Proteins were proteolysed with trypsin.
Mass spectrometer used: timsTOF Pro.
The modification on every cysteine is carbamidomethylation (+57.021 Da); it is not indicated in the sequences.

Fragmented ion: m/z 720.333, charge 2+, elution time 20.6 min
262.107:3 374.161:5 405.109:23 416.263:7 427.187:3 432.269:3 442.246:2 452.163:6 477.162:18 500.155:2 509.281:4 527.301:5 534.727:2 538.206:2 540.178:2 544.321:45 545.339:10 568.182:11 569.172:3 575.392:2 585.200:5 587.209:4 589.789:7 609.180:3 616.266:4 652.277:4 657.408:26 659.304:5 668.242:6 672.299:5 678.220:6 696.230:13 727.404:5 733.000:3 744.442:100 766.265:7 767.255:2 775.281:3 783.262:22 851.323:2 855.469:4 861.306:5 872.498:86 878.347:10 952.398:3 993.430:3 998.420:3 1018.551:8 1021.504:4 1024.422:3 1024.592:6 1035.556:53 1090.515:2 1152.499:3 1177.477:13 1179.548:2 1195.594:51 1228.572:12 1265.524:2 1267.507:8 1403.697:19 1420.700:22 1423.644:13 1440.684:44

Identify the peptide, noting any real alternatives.
DECYQSIQQLR
ID confidence: firm

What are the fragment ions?
  744.442 y6
  872.498 y7
  1035.556 y8
  1195.594 y9
  544.321 y4
  657.408 y5
  405.109 b3
  783.262 b6
  696.230 b5
  568.182 b4
  878.347 b7-H2O
  1018.551 y8-NH3
  589.789 y9-NH3^2
  416.263 y3
  452.163 int(CYQ)
  678.220 b5-H2O
  527.301 y4-NH3
  727.404 y6-NH3
  855.469 y7-NH3
  509.281 y8-H2O^2
  1024.422 b8
  540.178 a4

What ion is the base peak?
For m/z 744.442, the assignment is y6: the last 6 residues (SIQQLR), charge 1+.

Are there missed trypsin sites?
None were missed.

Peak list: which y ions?
y3, y4, y5, y6, y7, y8 and y9.

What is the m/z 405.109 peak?
m/z: 405.109 | Ion: b3 | Description: the first 3 residues (DEC), charge 1+